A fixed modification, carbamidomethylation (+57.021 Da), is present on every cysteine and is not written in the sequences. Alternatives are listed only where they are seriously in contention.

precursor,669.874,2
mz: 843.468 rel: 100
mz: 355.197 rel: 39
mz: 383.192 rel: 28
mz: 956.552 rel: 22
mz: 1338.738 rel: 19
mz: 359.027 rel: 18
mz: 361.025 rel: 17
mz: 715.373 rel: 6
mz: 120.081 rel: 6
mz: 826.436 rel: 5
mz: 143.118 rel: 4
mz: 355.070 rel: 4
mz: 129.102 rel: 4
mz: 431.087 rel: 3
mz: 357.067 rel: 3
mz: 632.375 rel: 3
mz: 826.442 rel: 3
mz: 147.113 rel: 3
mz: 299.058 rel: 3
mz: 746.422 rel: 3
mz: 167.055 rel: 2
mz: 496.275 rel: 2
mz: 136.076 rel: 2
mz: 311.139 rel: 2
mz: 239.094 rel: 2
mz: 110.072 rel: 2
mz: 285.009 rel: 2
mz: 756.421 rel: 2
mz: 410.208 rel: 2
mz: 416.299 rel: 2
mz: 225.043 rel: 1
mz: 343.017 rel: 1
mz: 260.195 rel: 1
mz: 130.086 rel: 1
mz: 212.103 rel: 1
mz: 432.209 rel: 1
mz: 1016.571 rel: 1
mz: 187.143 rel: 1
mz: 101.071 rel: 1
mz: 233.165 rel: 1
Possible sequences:
* (-17.03)-QTGILPNSELRK, probability 99%
Calculated monoisotopic mass: 1337.7303 Da
Bonds covered: 6 of 11
Source protein: SusC-like TonB-dependent receptor (Fjoh_0403, A5FMY7)
Species: Flavobacterium johnsoniae
Assigned peaks:
mz: 843.468 rel: 100 label: y7
mz: 355.197 rel: 39 label: a4
mz: 383.192 rel: 28 label: b4
mz: 956.552 rel: 22 label: y8
mz: 1338.738 rel: 19 label: parent
mz: 359.027 rel: 18 label: n/a
mz: 361.025 rel: 17 label: n/a
mz: 715.373 rel: 6 label: n/a
mz: 120.081 rel: 6 label: n/a
mz: 826.436 rel: 5 label: n/a
mz: 143.118 rel: 4 label: n/a
mz: 355.070 rel: 4 label: n/a
mz: 129.102 rel: 4 label: y1-H2O
mz: 431.087 rel: 3 label: n/a
mz: 357.067 rel: 3 label: n/a
mz: 632.375 rel: 3 label: y5
mz: 826.442 rel: 3 label: y7-NH3
mz: 147.113 rel: 3 label: y1
mz: 299.058 rel: 3 label: n/a
mz: 746.422 rel: 3 label: y6
mz: 167.055 rel: 2 label: n/a
mz: 496.275 rel: 2 label: b5
mz: 136.076 rel: 2 label: n/a
mz: 311.139 rel: 2 label: n/a
mz: 239.094 rel: 2 label: n/a
mz: 110.072 rel: 2 label: n/a
mz: 285.009 rel: 2 label: n/a
mz: 756.421 rel: 2 label: n/a
mz: 410.208 rel: 2 label: n/a
mz: 416.299 rel: 2 label: y3
mz: 225.043 rel: 1 label: n/a
mz: 343.017 rel: 1 label: n/a
mz: 260.195 rel: 1 label: n/a
mz: 130.086 rel: 1 label: y1-NH3
mz: 212.103 rel: 1 label: int. PN
mz: 432.209 rel: 1 label: n/a
mz: 1016.571 rel: 1 label: n/a
mz: 187.143 rel: 1 label: n/a
mz: 101.071 rel: 1 label: Imm-Q
mz: 233.165 rel: 1 label: n/a

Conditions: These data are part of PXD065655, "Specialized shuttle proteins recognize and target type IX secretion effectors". Source species: Flavobacterium johnsoniae. Enzymatic digestion was performed using trypsin. The instrument in this experiment was Q Exactive Plus. These are deconvoluted peaks, so an ion of higher charge, the precursor included, can appear at its 1+ m/z.